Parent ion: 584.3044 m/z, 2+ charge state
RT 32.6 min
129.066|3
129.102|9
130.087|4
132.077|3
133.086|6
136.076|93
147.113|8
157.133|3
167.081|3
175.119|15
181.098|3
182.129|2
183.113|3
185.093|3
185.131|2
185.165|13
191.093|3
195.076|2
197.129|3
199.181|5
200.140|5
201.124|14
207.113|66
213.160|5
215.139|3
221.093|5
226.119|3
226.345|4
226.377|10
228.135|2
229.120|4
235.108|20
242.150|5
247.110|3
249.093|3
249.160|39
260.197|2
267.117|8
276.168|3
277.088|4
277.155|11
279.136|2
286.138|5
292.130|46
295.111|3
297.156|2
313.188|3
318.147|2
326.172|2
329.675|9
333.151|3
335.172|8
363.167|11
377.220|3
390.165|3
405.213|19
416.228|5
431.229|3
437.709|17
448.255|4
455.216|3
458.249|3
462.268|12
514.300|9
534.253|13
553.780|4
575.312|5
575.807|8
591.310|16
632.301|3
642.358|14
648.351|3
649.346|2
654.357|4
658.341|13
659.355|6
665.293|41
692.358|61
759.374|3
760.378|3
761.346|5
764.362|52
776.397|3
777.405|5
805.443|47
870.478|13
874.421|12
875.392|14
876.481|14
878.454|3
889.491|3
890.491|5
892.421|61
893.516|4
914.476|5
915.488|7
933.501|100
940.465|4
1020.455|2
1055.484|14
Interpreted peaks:
175.119 → y1
276.168 → y2
462.268 → y4
591.310 → y5
692.358 → y6
805.443 → y7
876.481 → y8
933.501 → y9
235.108 → b2
292.130 → b3
363.167 → b4
915.488 → y9-18
458.249 → y9-18^2
207.113 → a2
335.172 → a4
129.066 → internal GA
183.113 → internal VT-18
197.129 → internal LT-18
201.124 → internal VT
215.139 → internal LT
221.093 → internal YG
242.150 → internal GAL
136.076 → imm Y
Peptide call: AYGALTESVTR [almost certain, 99%]
Formula: C50H82N14O18
Calculated mass: 1166.5932 Da
Cleavages seen: 8 of 10
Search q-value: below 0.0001
Source protein: Mitogen-activated protein kinase kinase kinase 3 (MAP3K3, Q99759)
Species: Homo sapiens
Another precursor seems to contribute: LYQVMETER, 2+, precursor 584.78. Ions: b2 277.155, b3 405.213, y4 534.253, y5 665.293, b6 764.362, y7 892.421, y8 1055.484

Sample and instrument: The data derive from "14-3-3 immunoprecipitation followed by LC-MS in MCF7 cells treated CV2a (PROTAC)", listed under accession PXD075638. The sample was taken from Homo sapiens. Experimental condition: strain: MCF7; material: cells; extract: pan-14-3-3 immunoprecipitation. Proteolytic enzyme: trypsin. Acquisition details: instrument Orbitrap Exploris 480, fragmentation HCD.